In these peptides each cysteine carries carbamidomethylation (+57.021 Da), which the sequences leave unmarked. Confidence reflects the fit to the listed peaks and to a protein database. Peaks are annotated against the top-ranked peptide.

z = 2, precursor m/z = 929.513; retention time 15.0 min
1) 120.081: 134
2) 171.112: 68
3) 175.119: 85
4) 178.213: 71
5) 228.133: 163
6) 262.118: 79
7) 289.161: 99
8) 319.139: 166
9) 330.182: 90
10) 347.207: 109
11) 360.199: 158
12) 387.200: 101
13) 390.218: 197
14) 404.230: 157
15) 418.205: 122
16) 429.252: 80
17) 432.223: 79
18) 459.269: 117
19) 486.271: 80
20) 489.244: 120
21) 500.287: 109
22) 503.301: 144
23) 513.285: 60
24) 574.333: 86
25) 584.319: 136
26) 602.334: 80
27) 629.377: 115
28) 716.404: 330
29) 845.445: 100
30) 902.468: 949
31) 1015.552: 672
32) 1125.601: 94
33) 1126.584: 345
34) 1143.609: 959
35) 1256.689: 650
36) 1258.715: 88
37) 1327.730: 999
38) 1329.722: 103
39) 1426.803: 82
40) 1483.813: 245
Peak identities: 120.081 (imm. F), 171.112 (b2), 175.119 (y1), 228.133 (b3), 262.118 (internal-GGF), 289.161 (y3), 319.139 (internal-GGFG), 360.199 (y4), 404.230 (a5), 432.223 (b5), 459.269 (y5), 513.285 (b6-H2O), 574.333 (a7), 584.319 (b7-H2O), 602.334 (b7), 629.377 (y7), 716.404 (y8), 845.445 (y9), 902.468 (y10), 1015.552 (y11), 1125.601 (b12-NH3), 1126.584 (y12-NH3), 1143.609 (y12), 1256.689 (y13), 1327.730 (y14), 1426.803 (y15), 1483.813 (y16)
Sequences that fit:
- LGGFGVAIQLGESGLVAGGR - 99%
Formula: C82H136N24O25 | Calculated monoisotopic mass: 1857.0108 Da | Share of listed intensity explained: 84% | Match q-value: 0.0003

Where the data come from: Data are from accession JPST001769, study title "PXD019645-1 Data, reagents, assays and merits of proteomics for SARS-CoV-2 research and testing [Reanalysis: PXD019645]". Digestion of the proteins employed trypsin. Recorded on Orbitrap Fusion Lumos.